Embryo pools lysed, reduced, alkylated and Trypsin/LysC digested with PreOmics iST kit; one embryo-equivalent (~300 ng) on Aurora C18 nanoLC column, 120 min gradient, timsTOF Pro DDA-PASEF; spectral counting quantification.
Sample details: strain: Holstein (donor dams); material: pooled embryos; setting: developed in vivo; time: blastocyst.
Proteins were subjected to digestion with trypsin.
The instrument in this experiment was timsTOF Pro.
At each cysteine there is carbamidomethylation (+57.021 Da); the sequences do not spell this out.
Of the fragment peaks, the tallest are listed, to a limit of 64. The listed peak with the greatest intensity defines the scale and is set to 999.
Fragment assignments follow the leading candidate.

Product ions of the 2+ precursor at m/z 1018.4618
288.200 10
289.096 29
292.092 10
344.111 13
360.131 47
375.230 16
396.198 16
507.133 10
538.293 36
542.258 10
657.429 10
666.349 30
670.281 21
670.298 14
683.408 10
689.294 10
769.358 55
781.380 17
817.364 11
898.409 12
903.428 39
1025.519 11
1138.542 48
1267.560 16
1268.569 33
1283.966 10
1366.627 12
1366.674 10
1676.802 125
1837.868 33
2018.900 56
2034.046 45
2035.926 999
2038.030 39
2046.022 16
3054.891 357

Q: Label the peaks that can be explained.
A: 289.10 b3, 360.13 b4, 375.23 y3, 538.29 y4, 666.35 y5, 670.30 b7, 769.36 b8, 781.38 y6, 898.41 b9, 1138.54 y9, 1267.56 y10, 1366.63 y11, 1676.80 y14, 2035.93 parent

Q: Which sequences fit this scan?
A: ACGAPNVVEDEIDQYLSR
Confidence: 99%

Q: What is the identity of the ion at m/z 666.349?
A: The ion at m/z 666.349 is y5, corresponding to the last 5 residues (QYLSR), charge 1+.